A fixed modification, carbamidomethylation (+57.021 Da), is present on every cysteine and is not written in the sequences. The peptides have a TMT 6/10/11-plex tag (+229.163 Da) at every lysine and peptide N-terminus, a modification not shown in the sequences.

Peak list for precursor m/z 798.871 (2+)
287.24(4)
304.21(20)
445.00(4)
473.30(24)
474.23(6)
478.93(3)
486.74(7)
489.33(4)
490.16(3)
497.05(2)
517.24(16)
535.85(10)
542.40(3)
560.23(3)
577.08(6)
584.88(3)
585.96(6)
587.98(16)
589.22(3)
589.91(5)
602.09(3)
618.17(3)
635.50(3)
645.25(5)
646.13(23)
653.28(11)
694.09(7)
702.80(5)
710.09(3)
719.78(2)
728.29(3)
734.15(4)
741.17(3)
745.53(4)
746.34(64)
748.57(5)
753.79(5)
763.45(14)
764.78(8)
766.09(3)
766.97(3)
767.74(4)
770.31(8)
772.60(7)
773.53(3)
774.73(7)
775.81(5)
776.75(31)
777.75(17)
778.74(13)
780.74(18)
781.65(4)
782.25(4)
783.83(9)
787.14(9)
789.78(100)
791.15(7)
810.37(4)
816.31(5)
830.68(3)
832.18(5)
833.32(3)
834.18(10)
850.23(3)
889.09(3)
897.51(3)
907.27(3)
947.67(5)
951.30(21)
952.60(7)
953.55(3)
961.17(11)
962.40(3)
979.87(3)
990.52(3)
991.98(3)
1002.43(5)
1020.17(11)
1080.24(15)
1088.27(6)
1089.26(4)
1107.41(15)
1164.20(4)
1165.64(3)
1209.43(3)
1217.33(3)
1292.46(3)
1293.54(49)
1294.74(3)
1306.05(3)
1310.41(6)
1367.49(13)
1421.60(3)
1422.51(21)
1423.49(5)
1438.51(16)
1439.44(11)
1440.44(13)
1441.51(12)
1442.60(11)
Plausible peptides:
1) GTEETSWSGEER (0.99)
PTMs: only the fixed ones
Calculated monoisotopic mass: 1595.7266 Da
Explained intensity: 47%
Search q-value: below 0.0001
Neutral mass: 1595.727 Da
Residues whose order the peaks leave open: G9-E10
Fragment ions: 304.21 is y_2; 489.33 is a_3; 517.24 is b_3; 560.23 is y_5-NH3; 577.08 is y_5; 618.17 is a_4; 646.13 is b_4; 746.34 is y_6-NH3; 763.45 is y_6; 789.78 is precursor-H2O^2; 816.31 is b_6-H2O; 832.18 is y_7-H2O; 834.18 is b_6; 850.23 is y_7; 951.30 is y_8; 1002.43 is b_7-H2O; 1020.17 is b_7; 1080.24 is y_9; 1107.41 is b_8; 1209.43 is y_10; 1292.46 is y_11-H2O; 1293.54 is b_10; 1294.74 is b_10+i; 1310.41 is y_11; 1422.51 is b_11; 1423.49 is b_11+i

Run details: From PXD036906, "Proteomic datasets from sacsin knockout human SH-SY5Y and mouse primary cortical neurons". Sample source (organism): Mus musculus. Peptides were produced with trypsin as the protease. For these spectra the fragmentation method was CID. Expect fragment mass errors of up to 0.5 m/z.